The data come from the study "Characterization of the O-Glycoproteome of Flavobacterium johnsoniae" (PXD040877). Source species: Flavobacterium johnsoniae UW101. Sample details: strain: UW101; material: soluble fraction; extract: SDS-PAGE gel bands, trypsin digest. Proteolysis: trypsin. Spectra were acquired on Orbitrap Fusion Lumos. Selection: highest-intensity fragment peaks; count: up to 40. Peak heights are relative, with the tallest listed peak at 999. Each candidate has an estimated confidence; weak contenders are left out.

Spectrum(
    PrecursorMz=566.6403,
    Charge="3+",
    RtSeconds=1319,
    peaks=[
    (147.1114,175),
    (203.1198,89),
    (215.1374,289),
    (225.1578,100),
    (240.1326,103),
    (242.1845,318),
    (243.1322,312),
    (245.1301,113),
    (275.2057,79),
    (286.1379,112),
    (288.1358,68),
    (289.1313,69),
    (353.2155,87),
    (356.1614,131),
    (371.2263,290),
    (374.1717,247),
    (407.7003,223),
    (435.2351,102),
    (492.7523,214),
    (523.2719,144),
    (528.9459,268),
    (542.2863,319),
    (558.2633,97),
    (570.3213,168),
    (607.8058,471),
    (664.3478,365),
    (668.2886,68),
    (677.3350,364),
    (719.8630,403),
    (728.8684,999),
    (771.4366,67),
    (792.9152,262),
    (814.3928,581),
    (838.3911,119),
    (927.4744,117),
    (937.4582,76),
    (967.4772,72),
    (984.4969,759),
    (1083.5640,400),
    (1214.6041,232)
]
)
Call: LKEIMVGIHNQC(cam)KK
Confidence: 0.99
Modified residues: carbamidomethylation on C12; Chemical formula: C73H128N22O20S2; Precursor mass error: -7.4 ppm; Bond coverage: 12 of 13; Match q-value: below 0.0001; Taxon: Flavobacterium johnsoniae; Neutral mass: 1696.899 Da; Order taken from the database: N10-Q11
Peak labels:
147.1114	y(1)
215.1374	int EI-CO
225.1578	b(2)-NH3
242.1845	b(2)
243.1322	int EI
245.1301	int IM
275.2057	y(2)
288.1358	int MVG
289.1313	int C(cam)K
353.2155	b(3)-H2O
356.1614	int EIM-H2O
371.2263	b(3)
374.1717	int EIM
407.7003	y(6)^2
435.2351	y(3)
492.7523	y(8)^2
528.9459	y(13)^3
542.2863	y(9)^2
607.8058	y(10)^2
664.3478	y(11)^2
677.3350	y(5)
719.8630	y(12)-H2O^2
728.8684	y(12)^2
771.4366	b(7)
792.9152	y(13)^2
814.3928	y(6)
927.4744	y(7)
967.4772	y(8)-NH3
984.4969	y(8)
1083.5640	y(9)
1214.6041	y(10)